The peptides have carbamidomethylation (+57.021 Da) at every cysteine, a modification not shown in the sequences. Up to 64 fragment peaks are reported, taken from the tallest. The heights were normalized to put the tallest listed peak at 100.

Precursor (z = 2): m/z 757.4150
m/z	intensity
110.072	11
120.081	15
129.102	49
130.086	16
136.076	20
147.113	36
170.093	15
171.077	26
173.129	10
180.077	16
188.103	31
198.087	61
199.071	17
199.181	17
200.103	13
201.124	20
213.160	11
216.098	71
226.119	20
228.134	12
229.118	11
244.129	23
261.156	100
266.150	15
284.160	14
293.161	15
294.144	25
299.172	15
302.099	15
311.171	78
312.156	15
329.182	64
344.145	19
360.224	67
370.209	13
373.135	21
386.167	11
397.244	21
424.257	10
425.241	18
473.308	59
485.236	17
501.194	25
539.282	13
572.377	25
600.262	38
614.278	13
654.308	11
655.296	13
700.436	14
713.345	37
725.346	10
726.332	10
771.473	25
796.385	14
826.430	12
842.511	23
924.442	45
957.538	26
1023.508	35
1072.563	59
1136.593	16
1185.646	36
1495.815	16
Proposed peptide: QSIIDDAAQVIVNK, 0.99
Calculated monoisotopic mass: 1512.8148 Da
Mass error: +0.4 ppm
Share of listed intensity explained: 77%
Backbone bonds with an ion: 12 of 13
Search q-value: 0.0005
Neutral mass: 1512.815 Da
Order not fixed by the main ion series: Q1-S2
Interpreted peaks:
* 129.10 = y1-H2O
* 130.09 = y1-NH3
* 147.11 = y1
* 173.13 = int(SI-CO)
* 188.10 = a2
* 198.09 = b2-H2O
* 199.07 = b2-NH3
* 200.10 = int(AQ)
* 201.12 = int(SI)
* 213.16 = int(VI)
* 216.10 = b2
* 228.13 = int(QV)
* 229.12 = int(ID)
* 244.13 = y2-NH3
* 261.16 = y2
* 299.17 = int(AQV)
* 302.10 = int(DDA)
* 311.17 = b3-H2O
* 312.16 = b3-NH3
* 329.18 = b3
* 344.15 = int(IDD)
* 360.22 = y3
* 370.21 = int(AAQV)
* 373.14 = int(DDAA)
* 386.17 = int(DAAQ)
* 424.26 = b4-H2O
* 425.24 = b4-NH3
* 473.31 = y4
* 539.28 = b5-H2O
* 572.38 = y5
* 654.31 = b6-H2O
* 655.30 = b6-NH3
* 700.44 = y6
* 725.35 = b7-H2O
* 726.33 = b7-NH3
* 771.47 = y7
* 796.39 = b8-H2O
* 842.51 = y8
* 924.44 = b9-H2O
* 957.54 = y9
* 1023.51 = b10-H2O
* 1072.56 = y10
* 1136.59 = b11-H2O
* 1185.65 = y11

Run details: Species in the dataset: Spodoptera frugiperda and Trichoplusia ni. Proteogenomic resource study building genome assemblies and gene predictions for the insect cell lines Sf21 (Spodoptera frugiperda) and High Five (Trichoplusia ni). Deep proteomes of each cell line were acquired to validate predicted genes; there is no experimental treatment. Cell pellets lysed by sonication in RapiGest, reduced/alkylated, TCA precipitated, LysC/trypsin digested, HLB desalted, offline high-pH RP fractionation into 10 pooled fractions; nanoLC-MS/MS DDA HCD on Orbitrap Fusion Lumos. Sample conditions: strain: Sf21; material: cells; extract: tryptic peptides, high pH reversed-phase prefractionated; method: MaxQuant Andromeda peak list, HCD FTMS. The enzyme used for digestion was trypsin. Multiply charged fragments may be listed at their singly charged m/z, since the data were charge-deconvoluted.